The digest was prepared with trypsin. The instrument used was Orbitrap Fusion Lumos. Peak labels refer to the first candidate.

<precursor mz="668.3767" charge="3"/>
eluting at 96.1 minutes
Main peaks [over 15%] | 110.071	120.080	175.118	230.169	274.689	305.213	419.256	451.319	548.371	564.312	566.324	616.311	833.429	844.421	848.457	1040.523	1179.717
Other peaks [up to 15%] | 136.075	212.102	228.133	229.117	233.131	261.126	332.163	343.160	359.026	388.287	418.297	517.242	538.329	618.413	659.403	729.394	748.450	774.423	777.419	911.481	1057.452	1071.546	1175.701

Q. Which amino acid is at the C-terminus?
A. Lysine, written K.

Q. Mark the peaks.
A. y1 (451.319), y2 (548.371), y2(2+) (274.689), y4 (748.450), b2 (261.126), b3 (332.163), b5 (517.242), b6 (616.311), b7 (729.394), b8 (844.421), b10 (1071.546), y3-H2O (659.403), a2 (233.131), internal QV (228.133), internal LD (229.117), internal DIN (343.160), cleaved tag (305.213)

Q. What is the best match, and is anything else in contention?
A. M[+15.9949]IAGQVLDINLAAEPK[+304.2071] (firm)

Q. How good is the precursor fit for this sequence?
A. Error in ppm: -0.5 (calculated m/z 668.3771).